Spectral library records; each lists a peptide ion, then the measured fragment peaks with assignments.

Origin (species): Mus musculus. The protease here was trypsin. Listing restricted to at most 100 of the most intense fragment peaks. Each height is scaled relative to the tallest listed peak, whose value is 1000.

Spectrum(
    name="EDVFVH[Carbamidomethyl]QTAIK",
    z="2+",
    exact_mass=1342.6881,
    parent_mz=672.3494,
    mz_array=np.array([266.141,285.152,306.111,312.152,334.105,356.123,401.215,404.197,423.215,431.170,433.177,472.253,491.209,495.226,505.255,541.282,542.327,550.818,552.920,558.264,559.252,584.802,603.282,607.810,608.339,630.260,645.319,654.834,656.384,656.412,661.461,663.265,663.845,674.052,675.649,691.283,698.381,702.331,723.348,735.404,738.403,742.371,742.400,754.419,757.406,757.427,784.370,814.369,820.625,825.792,846.505,849.371,853.484,873.401,877.411,885.470,900.376,910.446,912.411,995.351,1000.543,1059.536,1084.520,1085.510,1176.564,1179.582,1198.574]),
    intensity_array=np.array([151,207,167,236,249,133,162,165,176,185,209,147,85,155,107,112,169,211,133,144,163,152,133,246,211,130,171,211,239,30,62,103,193,72,81,44,123,140,41,99,105,285,16,1000,162,142,133,327,41,72,58,107,174,89,214,121,140,108,118,126,346,103,127,37,137,70,137]),
    ion=["","","","","","","","","","","","","b(4)","internal H[Carbamidomethyl]QTA","","","y(5)-18","","","","","","","","","","","","","","","","precursor-17^2+","","","","","","","","","","","y(6)","","","b(6)","","","","","","y(7)","","","","","","b(7)","","y(8)","","b(9)","","","b(10)-18",""]
)
Confidence: very likely